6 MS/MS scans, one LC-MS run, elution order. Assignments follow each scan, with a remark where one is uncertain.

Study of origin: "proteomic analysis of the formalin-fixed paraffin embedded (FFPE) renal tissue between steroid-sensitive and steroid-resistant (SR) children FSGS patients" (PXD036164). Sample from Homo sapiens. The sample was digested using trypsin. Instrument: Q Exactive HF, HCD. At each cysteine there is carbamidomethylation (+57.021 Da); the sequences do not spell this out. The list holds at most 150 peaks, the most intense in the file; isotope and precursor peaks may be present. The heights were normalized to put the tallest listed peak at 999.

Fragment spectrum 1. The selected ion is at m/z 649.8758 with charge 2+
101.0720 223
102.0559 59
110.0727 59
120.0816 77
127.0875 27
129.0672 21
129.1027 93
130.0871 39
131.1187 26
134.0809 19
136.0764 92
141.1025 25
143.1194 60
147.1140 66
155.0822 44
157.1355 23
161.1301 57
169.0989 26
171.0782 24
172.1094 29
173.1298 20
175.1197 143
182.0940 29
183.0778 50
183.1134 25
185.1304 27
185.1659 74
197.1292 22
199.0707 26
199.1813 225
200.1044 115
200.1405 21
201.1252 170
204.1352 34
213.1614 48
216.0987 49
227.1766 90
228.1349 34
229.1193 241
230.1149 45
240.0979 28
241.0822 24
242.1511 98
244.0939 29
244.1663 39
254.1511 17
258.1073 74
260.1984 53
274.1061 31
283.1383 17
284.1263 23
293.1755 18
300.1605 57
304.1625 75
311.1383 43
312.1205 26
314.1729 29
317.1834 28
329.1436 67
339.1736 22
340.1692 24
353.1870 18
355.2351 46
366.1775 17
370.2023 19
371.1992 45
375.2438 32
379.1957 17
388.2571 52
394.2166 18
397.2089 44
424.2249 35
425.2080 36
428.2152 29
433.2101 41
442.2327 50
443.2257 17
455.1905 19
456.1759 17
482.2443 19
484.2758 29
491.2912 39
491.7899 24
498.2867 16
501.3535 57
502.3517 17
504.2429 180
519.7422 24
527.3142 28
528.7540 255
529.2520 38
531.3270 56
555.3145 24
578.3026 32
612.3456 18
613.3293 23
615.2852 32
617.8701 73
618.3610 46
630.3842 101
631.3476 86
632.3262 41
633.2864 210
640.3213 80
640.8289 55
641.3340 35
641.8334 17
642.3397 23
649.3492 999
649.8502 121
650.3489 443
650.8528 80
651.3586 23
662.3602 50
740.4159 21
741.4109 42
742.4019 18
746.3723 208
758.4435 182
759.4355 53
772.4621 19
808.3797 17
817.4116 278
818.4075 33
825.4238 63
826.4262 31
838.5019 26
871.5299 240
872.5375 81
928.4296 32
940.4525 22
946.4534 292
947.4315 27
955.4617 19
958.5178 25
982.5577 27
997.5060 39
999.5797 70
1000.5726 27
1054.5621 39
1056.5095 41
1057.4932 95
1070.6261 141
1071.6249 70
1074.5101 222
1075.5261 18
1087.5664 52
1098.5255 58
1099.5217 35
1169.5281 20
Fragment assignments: no assignments
What it could be: not identified

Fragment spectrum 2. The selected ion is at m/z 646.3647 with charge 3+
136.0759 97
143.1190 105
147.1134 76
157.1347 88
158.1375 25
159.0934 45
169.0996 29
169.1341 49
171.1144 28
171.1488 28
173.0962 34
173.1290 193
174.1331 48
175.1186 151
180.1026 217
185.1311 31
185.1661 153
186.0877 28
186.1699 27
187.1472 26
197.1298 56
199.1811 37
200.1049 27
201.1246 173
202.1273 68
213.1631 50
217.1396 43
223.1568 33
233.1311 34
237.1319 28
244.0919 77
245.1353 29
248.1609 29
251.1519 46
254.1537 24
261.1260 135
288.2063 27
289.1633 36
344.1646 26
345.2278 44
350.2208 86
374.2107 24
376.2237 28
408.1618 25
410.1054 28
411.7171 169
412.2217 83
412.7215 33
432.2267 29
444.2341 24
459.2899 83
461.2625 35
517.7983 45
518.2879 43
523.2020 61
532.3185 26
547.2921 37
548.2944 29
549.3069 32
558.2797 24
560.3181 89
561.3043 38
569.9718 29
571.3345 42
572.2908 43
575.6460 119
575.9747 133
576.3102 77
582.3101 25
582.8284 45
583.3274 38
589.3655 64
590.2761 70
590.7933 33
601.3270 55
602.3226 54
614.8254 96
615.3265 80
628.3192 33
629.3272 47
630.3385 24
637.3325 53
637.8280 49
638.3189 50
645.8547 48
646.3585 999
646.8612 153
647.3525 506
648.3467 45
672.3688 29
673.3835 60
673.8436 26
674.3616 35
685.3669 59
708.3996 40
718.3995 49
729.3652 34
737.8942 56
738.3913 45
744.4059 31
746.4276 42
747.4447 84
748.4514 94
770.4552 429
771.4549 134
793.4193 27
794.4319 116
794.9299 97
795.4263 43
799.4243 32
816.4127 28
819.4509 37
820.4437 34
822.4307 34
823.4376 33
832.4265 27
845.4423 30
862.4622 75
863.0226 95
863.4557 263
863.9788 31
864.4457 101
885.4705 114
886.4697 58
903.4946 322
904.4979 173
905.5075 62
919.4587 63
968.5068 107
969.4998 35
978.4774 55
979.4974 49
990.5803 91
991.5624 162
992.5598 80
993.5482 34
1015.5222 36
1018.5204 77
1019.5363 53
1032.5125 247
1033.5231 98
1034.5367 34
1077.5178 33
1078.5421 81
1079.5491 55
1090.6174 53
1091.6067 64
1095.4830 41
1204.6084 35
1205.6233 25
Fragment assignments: {"175.1186": "y_1 +R", "589.3655": "y_5", "718.3995": "y_6 +E", "903.4946": "y_8 +GQ", "1018.5204": "y_9 +D", "1204.6084": "y_10 +W", "737.8942": "y_12 2+ +QK[Methyl]", "794.4319": "y_13 2+ +L", "575.6460": "y_14 3+ +H", "213.1631": "b_2 +LV", "350.2208": "b_3 +H", "517.7983": "b_8 2+", "1091.6067": "b_9 +G", "885.4705": "y_8-H2O", "729.3652": "y_12-NH3 2+", "601.3270": "b_10-H2O 2+", "185.1661": "a_2", "646.3585": "precursor 3+", "159.0934": "Imm-W", "186.1699": "a_2 M+1", "738.3913": "y_12 2+ M+1", "794.9299": "y_13 2+ M+1", "795.4263": "y_13 2+ M+2", "886.4697": "y_8-H2O M+1", "904.4979": "y_8 M+1", "905.5075": "y_8 M+2"}
What it could be:
1. LVHLQK[Methyl]WDGQETTLVR	0.85

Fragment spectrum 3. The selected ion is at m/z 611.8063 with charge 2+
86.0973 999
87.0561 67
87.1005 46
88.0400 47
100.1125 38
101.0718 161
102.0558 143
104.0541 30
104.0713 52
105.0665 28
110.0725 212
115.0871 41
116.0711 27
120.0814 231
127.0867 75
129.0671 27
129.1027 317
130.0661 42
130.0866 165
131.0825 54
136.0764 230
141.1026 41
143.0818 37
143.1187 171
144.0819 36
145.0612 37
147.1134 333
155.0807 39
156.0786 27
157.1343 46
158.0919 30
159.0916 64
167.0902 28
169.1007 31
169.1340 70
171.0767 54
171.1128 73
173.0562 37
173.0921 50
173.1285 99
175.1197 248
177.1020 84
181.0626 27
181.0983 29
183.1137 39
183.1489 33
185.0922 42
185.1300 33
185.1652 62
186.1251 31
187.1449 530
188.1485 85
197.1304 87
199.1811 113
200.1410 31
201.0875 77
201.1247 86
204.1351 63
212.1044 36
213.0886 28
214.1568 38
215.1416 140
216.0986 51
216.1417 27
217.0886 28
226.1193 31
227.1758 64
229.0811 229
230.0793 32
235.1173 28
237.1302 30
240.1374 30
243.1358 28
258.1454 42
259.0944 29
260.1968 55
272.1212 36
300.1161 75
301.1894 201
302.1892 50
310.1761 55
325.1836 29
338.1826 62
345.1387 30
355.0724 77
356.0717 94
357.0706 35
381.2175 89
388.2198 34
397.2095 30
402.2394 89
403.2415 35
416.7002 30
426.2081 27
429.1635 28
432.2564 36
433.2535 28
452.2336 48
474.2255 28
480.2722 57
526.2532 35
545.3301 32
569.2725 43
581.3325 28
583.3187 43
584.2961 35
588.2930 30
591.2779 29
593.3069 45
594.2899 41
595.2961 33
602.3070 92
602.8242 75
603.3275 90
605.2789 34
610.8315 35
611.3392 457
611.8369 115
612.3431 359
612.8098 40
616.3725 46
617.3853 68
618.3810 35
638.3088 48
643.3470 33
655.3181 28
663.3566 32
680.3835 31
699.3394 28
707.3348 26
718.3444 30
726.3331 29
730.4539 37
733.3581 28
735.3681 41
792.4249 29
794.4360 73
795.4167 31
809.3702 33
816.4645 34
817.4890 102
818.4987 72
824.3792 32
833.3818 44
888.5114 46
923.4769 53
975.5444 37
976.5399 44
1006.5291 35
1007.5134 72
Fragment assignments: {"147.1134": "y_1 +K", "310.1761": "y_2 +Y", "381.2175": "y_3 +A", "480.2722": "y_4 +V", "680.3835": "y_6 +SL", "794.4360": "y_7 +N", "923.4769": "y_8 +E", "229.0811": "b_2 +[Formyl]-EA", "300.1161": "b_3 +A", "429.1635": "b_4 +E", "129.1027": "y_1-H2O", "130.0866": "y_1-NH3", "663.3566": "y_6-NH3", "824.3792": "b_8-H2O", "201.0875": "a_2", "272.1212": "a_3", "86.0973": "Imm-L/I", "87.0561": "Imm-N", "102.0558": "Imm-E", "136.0764": "Imm-Y", "87.1005": "Imm-L/I M+1"}
What it could be:
1. [Formyl]-EAAENSLVAYK	0.90

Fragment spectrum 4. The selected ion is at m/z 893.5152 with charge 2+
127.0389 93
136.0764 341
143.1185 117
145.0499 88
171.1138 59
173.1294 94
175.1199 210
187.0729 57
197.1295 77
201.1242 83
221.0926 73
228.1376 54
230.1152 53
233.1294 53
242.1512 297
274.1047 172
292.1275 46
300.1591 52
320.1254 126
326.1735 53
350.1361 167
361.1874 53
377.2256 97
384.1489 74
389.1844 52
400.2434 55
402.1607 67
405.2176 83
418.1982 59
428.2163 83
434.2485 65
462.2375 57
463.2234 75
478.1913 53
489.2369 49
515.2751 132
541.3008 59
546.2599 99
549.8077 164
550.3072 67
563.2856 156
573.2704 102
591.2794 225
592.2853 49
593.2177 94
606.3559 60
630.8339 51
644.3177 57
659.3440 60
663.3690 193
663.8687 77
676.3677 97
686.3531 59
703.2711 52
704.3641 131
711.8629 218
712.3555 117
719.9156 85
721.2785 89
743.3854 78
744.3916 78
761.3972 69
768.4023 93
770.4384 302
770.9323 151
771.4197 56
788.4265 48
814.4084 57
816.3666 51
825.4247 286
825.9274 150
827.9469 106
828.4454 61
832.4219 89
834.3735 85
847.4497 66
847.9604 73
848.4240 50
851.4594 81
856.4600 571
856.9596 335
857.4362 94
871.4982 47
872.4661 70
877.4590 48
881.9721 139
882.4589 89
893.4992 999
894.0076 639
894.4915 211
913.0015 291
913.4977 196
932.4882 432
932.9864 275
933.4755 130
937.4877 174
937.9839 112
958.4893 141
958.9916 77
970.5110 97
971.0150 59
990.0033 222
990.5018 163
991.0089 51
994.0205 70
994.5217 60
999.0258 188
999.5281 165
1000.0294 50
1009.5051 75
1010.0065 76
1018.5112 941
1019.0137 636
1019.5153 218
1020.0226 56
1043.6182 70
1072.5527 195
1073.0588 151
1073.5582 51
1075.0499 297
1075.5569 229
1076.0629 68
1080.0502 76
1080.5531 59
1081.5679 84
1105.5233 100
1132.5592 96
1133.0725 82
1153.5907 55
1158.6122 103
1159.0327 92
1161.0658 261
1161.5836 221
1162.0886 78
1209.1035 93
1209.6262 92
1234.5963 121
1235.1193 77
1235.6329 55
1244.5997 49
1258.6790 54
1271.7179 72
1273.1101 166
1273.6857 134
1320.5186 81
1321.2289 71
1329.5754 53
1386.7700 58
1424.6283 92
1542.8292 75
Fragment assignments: {"175.1199": "y_1 +R", "1043.6182": "y_9", "1271.7179": "y_11 +EV", "1542.8292": "y_14 +GVD", "515.2751": "b_5", "644.3177": "b_6 +E", "743.3854": "b_7 +V", "1153.5907": "b_11-NH3", "893.4992": "precursor 2+", "894.0076": "precursor 2+ M+1"}
What it could be:
1. TK[Methyl]GVDEVTIVNILTNR	0.40

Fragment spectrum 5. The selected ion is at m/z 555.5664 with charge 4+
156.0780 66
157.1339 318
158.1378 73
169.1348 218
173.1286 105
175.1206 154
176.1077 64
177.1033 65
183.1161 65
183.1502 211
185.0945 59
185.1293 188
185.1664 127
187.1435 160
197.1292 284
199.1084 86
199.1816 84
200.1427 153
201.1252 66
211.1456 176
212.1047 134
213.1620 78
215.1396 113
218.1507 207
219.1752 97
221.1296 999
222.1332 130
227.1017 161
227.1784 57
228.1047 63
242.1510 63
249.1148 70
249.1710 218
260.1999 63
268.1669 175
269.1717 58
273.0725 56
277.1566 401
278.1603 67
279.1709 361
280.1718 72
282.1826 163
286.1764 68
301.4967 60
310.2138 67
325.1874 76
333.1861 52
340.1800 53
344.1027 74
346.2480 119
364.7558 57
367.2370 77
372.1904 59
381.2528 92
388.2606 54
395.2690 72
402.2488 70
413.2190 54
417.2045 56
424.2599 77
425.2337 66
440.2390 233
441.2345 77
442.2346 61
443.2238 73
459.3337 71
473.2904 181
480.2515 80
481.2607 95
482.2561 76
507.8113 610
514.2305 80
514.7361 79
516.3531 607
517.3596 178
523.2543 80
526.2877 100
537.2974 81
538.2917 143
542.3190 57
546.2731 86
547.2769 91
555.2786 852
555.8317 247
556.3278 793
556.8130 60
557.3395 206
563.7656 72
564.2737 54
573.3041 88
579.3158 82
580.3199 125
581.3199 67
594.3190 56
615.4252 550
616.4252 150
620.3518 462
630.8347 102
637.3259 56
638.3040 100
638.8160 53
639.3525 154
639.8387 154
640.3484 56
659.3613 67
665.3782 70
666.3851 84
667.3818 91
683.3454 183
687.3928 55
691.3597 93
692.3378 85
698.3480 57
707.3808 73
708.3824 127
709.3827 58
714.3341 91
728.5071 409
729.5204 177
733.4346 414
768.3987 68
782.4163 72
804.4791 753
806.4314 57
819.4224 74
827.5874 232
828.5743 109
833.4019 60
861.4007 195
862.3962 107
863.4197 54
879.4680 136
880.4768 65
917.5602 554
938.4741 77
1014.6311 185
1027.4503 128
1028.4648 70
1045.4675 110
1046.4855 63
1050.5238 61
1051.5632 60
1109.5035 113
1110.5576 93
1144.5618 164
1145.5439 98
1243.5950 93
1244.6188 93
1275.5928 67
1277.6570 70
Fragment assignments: {"346.2480": "y_3 +GK[Methyl]K", "459.3337": "y_4 +L", "516.3531": "y_5 +G", "615.4252": "y_6 +V", "728.5071": "y_7 +L", "364.7558": "y_7 2+", "827.5874": "y_8 +V", "1109.5035": "b_9", "1275.5928": "b_11-H2O", "638.3040": "b_11-H2O 2+", "221.1296": "a_2", "222.1332": "a_2 M+1", "517.3596": "y_5 M+1", "616.4252": "y_6 M+1"}
What it could be:
1. TFYGLHQDFPSVVLVGLGK[Methyl]K	0.35

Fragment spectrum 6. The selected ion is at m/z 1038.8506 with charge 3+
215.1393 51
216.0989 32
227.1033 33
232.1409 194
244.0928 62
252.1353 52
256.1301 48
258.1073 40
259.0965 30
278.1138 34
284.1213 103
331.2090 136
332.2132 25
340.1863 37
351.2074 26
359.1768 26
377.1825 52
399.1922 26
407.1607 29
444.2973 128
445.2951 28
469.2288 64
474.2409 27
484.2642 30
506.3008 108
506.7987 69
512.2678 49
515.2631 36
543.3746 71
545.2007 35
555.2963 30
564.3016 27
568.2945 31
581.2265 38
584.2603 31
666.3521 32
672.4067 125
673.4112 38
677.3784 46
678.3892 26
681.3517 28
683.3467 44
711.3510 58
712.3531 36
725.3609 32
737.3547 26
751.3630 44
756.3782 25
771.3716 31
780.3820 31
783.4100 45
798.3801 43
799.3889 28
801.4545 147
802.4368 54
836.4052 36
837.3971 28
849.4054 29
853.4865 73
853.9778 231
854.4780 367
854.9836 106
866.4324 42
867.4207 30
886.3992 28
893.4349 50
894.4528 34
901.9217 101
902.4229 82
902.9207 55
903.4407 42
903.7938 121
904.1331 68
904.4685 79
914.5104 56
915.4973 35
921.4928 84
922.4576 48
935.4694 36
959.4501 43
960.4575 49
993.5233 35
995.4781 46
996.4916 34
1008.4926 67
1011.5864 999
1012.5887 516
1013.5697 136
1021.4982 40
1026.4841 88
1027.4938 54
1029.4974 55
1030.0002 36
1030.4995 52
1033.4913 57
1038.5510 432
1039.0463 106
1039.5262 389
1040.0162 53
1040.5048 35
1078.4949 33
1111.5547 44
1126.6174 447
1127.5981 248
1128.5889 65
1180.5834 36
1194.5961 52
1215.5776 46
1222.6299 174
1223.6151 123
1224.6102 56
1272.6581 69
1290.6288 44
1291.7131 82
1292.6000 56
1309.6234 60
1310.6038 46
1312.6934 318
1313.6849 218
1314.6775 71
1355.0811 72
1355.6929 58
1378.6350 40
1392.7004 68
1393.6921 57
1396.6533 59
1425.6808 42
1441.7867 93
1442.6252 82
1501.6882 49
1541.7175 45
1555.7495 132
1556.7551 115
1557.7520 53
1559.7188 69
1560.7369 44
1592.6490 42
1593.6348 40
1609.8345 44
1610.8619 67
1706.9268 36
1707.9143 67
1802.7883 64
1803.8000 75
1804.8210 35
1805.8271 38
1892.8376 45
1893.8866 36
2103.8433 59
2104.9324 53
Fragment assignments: {"232.1409": "y_2 +GR", "331.2090": "y_3 +V", "444.2973": "y_4 +I", "672.4067": "y_6 +EV", "801.4545": "y_7 +E", "1011.5864": "y_9 +PL", "506.3008": "y_9 2+", "1126.6174": "y_10 +D", "1312.6934": "y_11 +W", "1555.7495": "y_13 +NE", "903.4407": "y_15 2+ +SY", "399.1922": "b_4", "512.2678": "b_5 +L", "1026.4841": "b_9", "1222.6299": "b_11 +PV", "1309.6234": "b_12 +S", "1396.6533": "b_13 +S", "1559.7188": "b_14 +Y", "780.3820": "b_14 2+", "837.3971": "b_15 2+ +N", "901.9217": "b_16 2+ +E", "555.2963": "y_10-NH3 2+", "894.4528": "y_15-H2O 2+", "284.1213": "b_3-H2O", "1008.4926": "b_9-H2O", "1292.6000": "b_12-NH3", "1541.7175": "b_14-H2O", "771.3716": "b_14-H2O 2+", "216.0989": "int NE-CO", "227.1033": "int EP", "244.0928": "int NE", "278.1138": "int YN", "340.1863": "int EPL", "407.1607": "int YNE", "469.2288": "int PLEE", "545.2007": "int NEWD", "711.3510": "int PK[Methyl]DCPV", "332.2132": "y_3 M+1", "506.7987": "y_9 2+ M+1", "673.4112": "y_6 M+1", "712.3531": "int PK[Methyl]DCPV M+1", "902.4229": "b_16 2+ M+1", "902.9207": "b_16 2+ M+2", "1012.5887": "y_9 M+1", "1027.4938": "b_9 M+1", "1556.7551": "y_13 M+1", "1557.7520": "y_13 M+2"}
What it could be:
1. ATEPLPK[Methyl]DCPVSSYNEWDPLEEVIVGR	0.65
2. ATEPLPKD[Methyl]CPVSSYNEWDPLEEVIVGR	0.20